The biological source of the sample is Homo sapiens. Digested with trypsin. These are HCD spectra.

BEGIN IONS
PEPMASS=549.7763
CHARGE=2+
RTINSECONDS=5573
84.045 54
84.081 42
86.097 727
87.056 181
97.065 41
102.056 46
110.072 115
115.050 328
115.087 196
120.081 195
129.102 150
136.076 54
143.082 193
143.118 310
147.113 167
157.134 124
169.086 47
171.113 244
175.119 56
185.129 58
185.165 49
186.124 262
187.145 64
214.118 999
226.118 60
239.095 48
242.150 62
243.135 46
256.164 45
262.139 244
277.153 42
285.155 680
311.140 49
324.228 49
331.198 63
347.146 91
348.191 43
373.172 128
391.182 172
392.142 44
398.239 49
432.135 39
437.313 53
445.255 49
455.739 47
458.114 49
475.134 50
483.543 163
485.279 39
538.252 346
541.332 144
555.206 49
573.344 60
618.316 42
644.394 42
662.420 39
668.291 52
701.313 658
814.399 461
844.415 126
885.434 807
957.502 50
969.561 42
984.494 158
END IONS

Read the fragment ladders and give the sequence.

Precursor m/z 549.7763 at 2+ works out to 1097.538 Da neutral mass.

The y series is read from the C-terminus and starts from water plus a proton (19.018):
y1 147.113: +128.095 = K
y2 262.139: +115.026 = D
y3 391.182: +129.043 = E
y4 538.252: +147.070 = F
y5 701.313: +163.061 = Y
y6 814.399: +113.086 = L/I
y7 885.434: +71.035 = A
y8 984.494: +99.060 = V
Remaining mass between the last y ion and MH+: 114.05 = perhaps N, or G + G

b series (read from the N-terminus; start 1.007, a proton):
b? 115.050: +114.043 = perhaps N, or G + G
b? 214.118: +99.068 = V
b? 285.155: +71.037 = A
b? 398.239: +113.084 = L/I

Sequence with mass gaps: [gap 114.043]VALYFEDK. I and L are not distinguished.

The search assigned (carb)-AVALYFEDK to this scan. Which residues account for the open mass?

114.043: (carb)-A, 114.043 by calculation
Its calculated mass is 1097.539 Da, and the precursor gives 1097.538.

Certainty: 0.99
Annotated peaks: 84.05 imm. E-H2O, 84.08 imm. K-NH3, 86.10 imm. L/I, 87.06 a1, 102.06 imm. E, 115.05 b1, 120.08 imm. F, 129.10 y1-H2O, 136.08 imm. Y, 143.12 internal VA-CO, 147.11 y1, 157.13 internal AL-CO, 171.11 internal VA, 185.13 internal AL, 186.12 a2, 214.12 b2, 262.14 y2, 277.15 internal LY, 285.16 b3, 311.14 internal YF, 348.19 internal ALY, 373.17 y3-H2O, 391.18 y3, 392.14 internal FED, 398.24 b4, 538.25 y4, 555.21 internal YFED, 701.31 y5, 814.40 y6, 885.43 y7, 984.49 y8